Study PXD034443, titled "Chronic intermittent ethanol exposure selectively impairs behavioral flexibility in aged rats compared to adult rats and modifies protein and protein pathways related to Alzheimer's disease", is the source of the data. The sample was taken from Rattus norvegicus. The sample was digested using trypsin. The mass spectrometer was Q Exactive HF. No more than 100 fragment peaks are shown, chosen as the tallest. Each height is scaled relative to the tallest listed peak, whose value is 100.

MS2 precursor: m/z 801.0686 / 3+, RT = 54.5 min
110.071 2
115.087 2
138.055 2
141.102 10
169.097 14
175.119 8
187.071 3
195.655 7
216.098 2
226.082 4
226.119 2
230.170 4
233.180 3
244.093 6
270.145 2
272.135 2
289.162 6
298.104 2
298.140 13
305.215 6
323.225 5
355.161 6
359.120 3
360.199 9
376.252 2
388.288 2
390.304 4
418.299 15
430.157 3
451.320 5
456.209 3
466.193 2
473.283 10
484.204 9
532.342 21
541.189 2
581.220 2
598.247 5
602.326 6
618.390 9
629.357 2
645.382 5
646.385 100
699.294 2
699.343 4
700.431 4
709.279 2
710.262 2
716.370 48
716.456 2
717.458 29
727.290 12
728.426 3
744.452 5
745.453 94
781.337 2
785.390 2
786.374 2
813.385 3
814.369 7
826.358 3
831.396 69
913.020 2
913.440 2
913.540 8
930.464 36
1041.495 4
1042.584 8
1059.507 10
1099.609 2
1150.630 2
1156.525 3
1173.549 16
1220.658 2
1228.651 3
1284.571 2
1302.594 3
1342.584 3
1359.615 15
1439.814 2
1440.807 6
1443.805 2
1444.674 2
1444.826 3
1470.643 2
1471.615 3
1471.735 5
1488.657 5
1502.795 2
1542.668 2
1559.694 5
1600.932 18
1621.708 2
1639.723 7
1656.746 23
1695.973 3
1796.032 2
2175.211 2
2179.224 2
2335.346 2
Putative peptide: [TMTpro]-INNVPAEGENEVN[Deamidated]NELANR (confidence 99%)
Molecular formula: C93[13C]7H162N28[15N]2O38
Precursor error: -0.1 ppm
Share of listed intensity explained: 83%
Bond coverage: 18 of 18
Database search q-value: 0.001
Protein's organism: Rattus norvegicus
Measured neutral mass: 2400.184 Da
Residues whose order the peaks leave open: none
Fragment matches:
175.119,y1
289.162,y2
360.199,y3
473.283,y4
602.326,y5
716.370,y6
831.396,y7
930.464,y8
1059.507,y9
1173.549,y10
1302.594,y11
1359.615,y12
1488.657,y13
1559.694,y14
1656.746,y15
418.299,b1
532.342,b2
646.385,b3
745.453,b4
913.540,b6
1042.584,b7
1099.609,b8
1228.651,b9
1471.735,b11
272.135,y2-NH3
699.343,y6-NH3
813.385,y7-H2O
814.369,y7-NH3
913.440,y8-NH3
1041.495,y9-H2O
1156.525,y10-NH3
1284.571,y11-H2O
1342.584,y12-NH3
1470.643,y13-H2O
1542.668,y14-NH3
1639.723,y15-NH3
629.357,b3-NH3
728.426,b4-NH3
390.304,a1
618.390,a3
717.458,a4
141.102,internal-PA-CO
169.097,internal-PA
187.071,internal-EG
216.098,internal-EN-CO
226.082,internal-EN-H2O
244.093,internal-EN
298.140,internal-PAE
355.161,internal-PAEG
359.120,internal-N[Deamidated]NE
430.157,internal-EGEN
484.204,internal-PAEGE
598.247,internal-PAEGEN
305.215,tag ion